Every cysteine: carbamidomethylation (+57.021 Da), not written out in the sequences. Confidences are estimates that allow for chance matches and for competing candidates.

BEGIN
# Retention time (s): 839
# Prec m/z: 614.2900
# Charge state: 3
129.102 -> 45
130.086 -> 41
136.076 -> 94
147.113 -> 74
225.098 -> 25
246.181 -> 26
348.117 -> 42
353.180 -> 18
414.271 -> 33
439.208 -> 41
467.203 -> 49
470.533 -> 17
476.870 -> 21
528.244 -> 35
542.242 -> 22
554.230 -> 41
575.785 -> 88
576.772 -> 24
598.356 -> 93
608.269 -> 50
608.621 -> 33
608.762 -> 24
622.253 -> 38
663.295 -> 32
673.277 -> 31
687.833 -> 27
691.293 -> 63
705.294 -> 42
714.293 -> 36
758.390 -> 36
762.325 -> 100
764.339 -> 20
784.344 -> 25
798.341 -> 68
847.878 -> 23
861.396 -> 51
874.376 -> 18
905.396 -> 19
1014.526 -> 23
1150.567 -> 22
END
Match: [-17.0265]-QAFHSHPGTHCPSPAVK (99%)
Modifications: cyclisation to pyroglutamate on the N-terminus | Precursor mass error: +0.4 ppm | Matched intensity: 65% | Bonds covered: 8 of 16 | From protein: GTPase Era, mitochondrial (ERAL1, O75616) | Residues: 268-284
What each peak is: {"129.102": "y1-H2O", "130.086": "y1-NH3", "147.113": "y1", "225.098": "b4-H2O++", "246.181": "y2", "353.180": "int. PSPA", "414.271": "y4", "439.208": "a4", "467.203": "b4", "542.242": "b10++", "554.230": "b5", "575.785": "y11++", "598.356": "y6", "608.621": "p-NH3+++", "622.253": "b11++", "663.295": "a6", "673.277": "b6-H2O", "687.833": "y13++", "691.293": "b6", "705.294": "b13-H2O++", "714.293": "b13++", "758.390": "y7", "798.341": "b15++", "847.878": "b16++", "1150.567": "y11"}

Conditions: Source organism: Homo sapiens. Recorded for this sample: run type: fraction series; strain: Hep3B; material: cells; health: hepatocellular carcinoma; method: Q Exactive, data-dependent LC-MS/MS; fraction: fraction 3. The data were collected using HCD fragmentation.